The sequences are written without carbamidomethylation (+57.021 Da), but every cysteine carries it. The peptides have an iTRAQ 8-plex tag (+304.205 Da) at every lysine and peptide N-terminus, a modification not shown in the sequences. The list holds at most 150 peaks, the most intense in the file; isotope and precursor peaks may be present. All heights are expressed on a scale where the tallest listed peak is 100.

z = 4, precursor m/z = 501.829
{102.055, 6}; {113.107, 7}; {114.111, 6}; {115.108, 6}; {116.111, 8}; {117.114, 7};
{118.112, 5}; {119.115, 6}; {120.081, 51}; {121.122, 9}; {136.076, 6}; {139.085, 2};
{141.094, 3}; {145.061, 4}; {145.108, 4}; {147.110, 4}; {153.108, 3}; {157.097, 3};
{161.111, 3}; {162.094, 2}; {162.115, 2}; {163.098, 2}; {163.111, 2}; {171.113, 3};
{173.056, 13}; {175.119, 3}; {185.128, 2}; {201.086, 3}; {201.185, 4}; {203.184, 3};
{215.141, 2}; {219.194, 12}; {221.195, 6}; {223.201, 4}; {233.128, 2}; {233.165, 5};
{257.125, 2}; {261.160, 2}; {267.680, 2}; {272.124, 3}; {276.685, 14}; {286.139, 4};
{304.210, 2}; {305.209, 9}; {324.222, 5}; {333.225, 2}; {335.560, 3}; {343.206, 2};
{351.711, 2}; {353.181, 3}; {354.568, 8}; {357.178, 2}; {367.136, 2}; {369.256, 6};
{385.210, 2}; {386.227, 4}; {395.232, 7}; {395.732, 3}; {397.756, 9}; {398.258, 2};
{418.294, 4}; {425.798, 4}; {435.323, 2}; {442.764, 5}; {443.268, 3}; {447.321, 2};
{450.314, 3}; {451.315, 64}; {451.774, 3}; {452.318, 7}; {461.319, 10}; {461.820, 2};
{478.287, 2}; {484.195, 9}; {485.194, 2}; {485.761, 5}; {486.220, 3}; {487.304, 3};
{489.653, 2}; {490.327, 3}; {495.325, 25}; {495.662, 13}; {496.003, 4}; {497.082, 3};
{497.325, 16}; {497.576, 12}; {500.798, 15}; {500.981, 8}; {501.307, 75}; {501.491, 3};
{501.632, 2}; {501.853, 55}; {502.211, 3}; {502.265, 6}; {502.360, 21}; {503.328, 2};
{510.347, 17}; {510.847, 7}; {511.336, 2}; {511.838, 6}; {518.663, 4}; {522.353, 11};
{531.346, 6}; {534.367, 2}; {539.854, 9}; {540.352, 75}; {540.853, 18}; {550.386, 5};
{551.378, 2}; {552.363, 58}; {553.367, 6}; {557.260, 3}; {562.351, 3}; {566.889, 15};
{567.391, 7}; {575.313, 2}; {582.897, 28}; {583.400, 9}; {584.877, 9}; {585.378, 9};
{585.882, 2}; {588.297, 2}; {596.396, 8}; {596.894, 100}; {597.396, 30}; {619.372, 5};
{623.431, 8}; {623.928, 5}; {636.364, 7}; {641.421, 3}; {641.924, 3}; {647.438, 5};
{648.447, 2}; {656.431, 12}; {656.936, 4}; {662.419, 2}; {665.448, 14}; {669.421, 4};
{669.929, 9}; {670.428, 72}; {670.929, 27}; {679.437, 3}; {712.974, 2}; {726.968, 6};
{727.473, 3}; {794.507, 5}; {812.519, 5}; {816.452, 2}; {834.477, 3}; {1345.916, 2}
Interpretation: KLATGIFLTK
Assignment confidence: 0.99
Other possibilities: none
Modified residues: only the fixed ones | Theoretical neutral mass: 2003.2911 Da | Intensity explained: 48% | Bonds covered: 9 of 9 | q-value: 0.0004 | Order not shown by the fragments: none
Explained peaks: 451.315 y_1; 552.363 y_2; 276.685 y_2²⁺; 665.448 y_3; 333.225 y_3²⁺; 812.519 y_4; 369.256 b_1²⁺; 425.798 b_2²⁺; 461.319 b_3²⁺; 511.838 b_4²⁺; 540.352 b_5²⁺; 596.894 b_6²⁺; 670.428 b_7²⁺; 726.968 b_8²⁺; 267.680 y_2-H2O²⁺; 647.438 y_3-H2O; 324.222 y_3-H2O²⁺; 794.507 y_4-H2O; 397.756 y_4-H2O²⁺; 531.346 b_5-H2O²⁺; 497.325 precursor-H2O⁴⁺; 497.576 precursor-NH3⁴⁺; 171.113 internal-GI; 185.128 internal-LA; 233.165 internal-IF-CO; 261.160 internal-IF; 305.209 cleaved tag; 113.107 tag reporter; 114.111 tag reporter; 115.108 tag reporter; 116.111 tag reporter; 117.114 tag reporter; 118.112 tag reporter; 119.115 tag reporter; 121.122 tag reporter; 398.258 y_4-H2O²⁺ M+1; 452.318 y_1 M+1; 461.820 b_3²⁺ M+1; 540.853 b_5²⁺ M+1; 553.367 y_2 M+1; 597.396 b_6²⁺ M+1; 648.447 y_3-H2O M+1; 670.929 b_7²⁺ M+1; 727.473 b_8²⁺ M+1

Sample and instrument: The sample was obtained from Phaeodactylum tricornutum. Experimental condition: material: cells. The proteins had been digested by trypsin. Tandem mass spectra were obtained on LTQ Orbitrap Velos.